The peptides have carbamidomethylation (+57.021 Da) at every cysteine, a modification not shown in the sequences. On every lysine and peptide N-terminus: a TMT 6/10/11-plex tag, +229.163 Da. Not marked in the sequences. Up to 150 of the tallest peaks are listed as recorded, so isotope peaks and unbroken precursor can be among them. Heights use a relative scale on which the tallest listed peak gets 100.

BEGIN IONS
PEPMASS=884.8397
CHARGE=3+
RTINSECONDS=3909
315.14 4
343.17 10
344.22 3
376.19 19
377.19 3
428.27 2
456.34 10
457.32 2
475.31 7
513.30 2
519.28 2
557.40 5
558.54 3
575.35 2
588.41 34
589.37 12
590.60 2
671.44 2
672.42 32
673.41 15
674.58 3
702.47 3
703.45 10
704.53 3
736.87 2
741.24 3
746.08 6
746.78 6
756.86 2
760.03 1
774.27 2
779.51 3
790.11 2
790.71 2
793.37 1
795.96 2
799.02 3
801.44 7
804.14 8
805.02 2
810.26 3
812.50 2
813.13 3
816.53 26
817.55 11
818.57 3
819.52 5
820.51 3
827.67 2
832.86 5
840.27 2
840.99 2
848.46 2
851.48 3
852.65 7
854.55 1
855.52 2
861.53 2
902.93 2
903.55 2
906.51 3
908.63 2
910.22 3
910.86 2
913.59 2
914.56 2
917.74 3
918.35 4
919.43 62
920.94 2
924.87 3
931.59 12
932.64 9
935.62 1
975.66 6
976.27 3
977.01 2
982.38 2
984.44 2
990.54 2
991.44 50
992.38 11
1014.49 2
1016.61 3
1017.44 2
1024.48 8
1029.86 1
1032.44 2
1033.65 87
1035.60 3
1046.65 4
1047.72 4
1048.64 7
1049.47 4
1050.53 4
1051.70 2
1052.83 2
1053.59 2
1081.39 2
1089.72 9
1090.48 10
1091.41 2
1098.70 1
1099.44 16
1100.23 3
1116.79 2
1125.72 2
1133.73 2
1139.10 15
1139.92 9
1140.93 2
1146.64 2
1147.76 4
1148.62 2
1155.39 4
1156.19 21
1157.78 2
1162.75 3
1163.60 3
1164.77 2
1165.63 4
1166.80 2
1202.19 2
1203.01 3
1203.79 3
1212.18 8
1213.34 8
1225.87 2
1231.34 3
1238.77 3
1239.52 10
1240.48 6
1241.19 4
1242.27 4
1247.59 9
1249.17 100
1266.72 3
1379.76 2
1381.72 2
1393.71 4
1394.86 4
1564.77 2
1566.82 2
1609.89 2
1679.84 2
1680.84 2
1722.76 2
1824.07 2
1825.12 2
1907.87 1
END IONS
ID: LLTDFSQQSKDDIDLVK
Reliability: 99%
Runners-up: none in contention
Modified residues: only the fixed ones
Formula: C110[13C]12H201N24[15N]3O37
Calculated mass: 2651.4990 Da
Precursor mass error: -0.7 ppm
Cleavages seen: 15 of 16
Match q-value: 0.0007
Protein match: Translocation protein SEC62 (PECAL_2P20360, A0A8J2WWS6)
Residues: 266-282
Taxon: Pelagomonas calceolata
Measured neutral mass: 2651.497 Da
Order not fixed by the main ion series: none
Ion assignments:
376.19,y1
475.31,y2
588.41,y3
703.45,y4
816.53,y5
931.59,y6
1046.65,y7
702.47,y8^2
746.08,y9^2
917.74,y12^2
991.44,y13^2
1048.64,y14^2
1099.44,y15^2
343.17,b1
456.34,b2
557.40,b3
672.42,b4
819.52,b5
906.51,b6
1162.75,b8
804.14,b10^2
919.43,b12^2
975.66,b13^2
1089.72,b15^2
1139.10,b16^2
913.59,y6-18
1016.61,b7-18
428.27,a2
1024.48,b14-17^2 or b14-18^2
1090.48,y15-17^2 or y15-18^2
377.19,y1 13C
589.37,y3 13C
673.41,b4 13C
704.53,y4 13C
817.55,y5 13C
820.51,b5 13C
914.56,y6-18 13C
932.64,y6 13C
1017.44,b7-18 13C
1047.72,y7 13C
1163.60,b8 13C

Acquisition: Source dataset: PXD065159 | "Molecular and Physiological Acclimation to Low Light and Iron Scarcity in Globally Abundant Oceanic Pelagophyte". The sample was taken from Pelagomonas calceolata. Experimental condition: strain: CCMP1756; material: cells; medium: Aquil synthetic seawater; mixed conditions: iron replete, deplete and resupply at high and low light, day and night, plus pooled reference; fraction: 3. Proteolytic enzyme: trypsin. The peptide ions were fragmented by CID; the mass spectrometer was LTQ Orbitrap Velos. Fragment tolerance: 0.5 m/z.